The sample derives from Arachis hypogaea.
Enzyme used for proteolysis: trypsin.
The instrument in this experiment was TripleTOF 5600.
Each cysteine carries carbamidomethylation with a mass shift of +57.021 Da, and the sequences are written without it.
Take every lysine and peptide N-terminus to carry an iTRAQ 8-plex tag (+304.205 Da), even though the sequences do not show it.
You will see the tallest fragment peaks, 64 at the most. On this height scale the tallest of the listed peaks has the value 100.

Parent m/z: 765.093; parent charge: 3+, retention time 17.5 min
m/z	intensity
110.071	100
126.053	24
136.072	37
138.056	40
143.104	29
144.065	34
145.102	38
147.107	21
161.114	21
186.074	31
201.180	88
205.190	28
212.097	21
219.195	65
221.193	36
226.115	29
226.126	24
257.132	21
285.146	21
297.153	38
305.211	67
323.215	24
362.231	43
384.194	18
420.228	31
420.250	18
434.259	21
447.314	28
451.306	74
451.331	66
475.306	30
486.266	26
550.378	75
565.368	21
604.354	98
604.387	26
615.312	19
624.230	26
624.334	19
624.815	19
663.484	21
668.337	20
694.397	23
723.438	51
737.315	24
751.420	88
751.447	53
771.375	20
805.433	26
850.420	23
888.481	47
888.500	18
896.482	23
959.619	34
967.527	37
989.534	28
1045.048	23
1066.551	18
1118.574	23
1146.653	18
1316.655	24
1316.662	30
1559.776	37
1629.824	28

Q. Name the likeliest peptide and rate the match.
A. GIEFHTEESPQAIVK, firm

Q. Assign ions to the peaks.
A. y1 451.306; y2 550.378; y6 959.619; b1 362.231; b2 475.306; b3 604.354; b4 751.420; b5 888.481; b6 989.534; b7 1118.574; b11 1559.776; y10-H2O^2 694.397; b6-H2O^2 486.266; b8-H2O^2 615.312; b9-H2O 1316.655; b11-H2O^2 771.375; a2 447.314; int PQA 297.153; imm. H 110.071; whole tag 305.211

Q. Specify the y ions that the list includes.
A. y1, y2 and y6.

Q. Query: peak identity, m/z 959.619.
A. m/z 959.619 is assigned as y6, that is, the last 6 residues (PQAIVK), charge 1+.